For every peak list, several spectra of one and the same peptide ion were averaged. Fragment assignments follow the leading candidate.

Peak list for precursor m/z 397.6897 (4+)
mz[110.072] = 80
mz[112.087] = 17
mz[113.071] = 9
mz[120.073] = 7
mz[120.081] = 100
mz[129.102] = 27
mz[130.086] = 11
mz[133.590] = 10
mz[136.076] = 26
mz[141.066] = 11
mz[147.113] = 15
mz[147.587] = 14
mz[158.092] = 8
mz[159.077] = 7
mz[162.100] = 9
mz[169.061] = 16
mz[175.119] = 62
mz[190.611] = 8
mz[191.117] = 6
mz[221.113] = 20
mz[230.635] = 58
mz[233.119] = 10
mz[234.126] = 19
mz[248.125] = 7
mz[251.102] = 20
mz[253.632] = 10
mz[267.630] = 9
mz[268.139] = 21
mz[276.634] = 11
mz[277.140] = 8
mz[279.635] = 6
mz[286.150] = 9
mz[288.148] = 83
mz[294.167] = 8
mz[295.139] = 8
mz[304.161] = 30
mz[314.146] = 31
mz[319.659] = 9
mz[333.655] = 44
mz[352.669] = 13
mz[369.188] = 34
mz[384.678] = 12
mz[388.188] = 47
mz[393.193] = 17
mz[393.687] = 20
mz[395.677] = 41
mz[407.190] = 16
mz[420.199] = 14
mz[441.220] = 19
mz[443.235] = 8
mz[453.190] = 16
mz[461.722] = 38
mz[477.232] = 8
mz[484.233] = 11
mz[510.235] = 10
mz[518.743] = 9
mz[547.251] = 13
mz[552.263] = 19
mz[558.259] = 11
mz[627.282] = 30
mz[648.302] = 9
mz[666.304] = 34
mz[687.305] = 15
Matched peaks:
175.119: y1 +R
304.161: y2 +E
230.635: y3++ +R
288.148: y4++ +D
352.669: y5++ +E
388.188: y6++ +A
461.722: y7++ +F
518.743: y8++ +N
547.251: y9++ +G
484.233: y13+++
294.167: b2 +HR
147.587: b2++
248.125: b5++ +GGS
552.263: b6 +G
276.634: b6++
666.304: b7 +N
333.655: b7++
407.190: b8++ +F
158.092: y1-NH3
286.150: y2-H2O
443.235: y3-NH3
558.259: y4-NH3
279.635: y4-NH3++
687.305: y5-NH3
510.235: y8-NH3++
277.140: b2-NH3
477.232: b5-H2O
267.630: b6-H2O++
110.072: imm(H)
112.087: imm(R-NH3)
120.081: imm(F)
Likeliest peptide: HRGGSGNFAEDRER
Conf.: firm
Modified residues: none
Chemical formula: C63H98N26O23
Theoretical neutral mass: 1586.7298 Da
Bond coverage: 11 of 13
Protein: Uncharacterized protein YmdF (ymdF, P56614)
Species: Escherichia coli
Residues the ladder does not order: G3-S5

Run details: Sample: Escherichia coli. MS/MS fragmentation: HCD.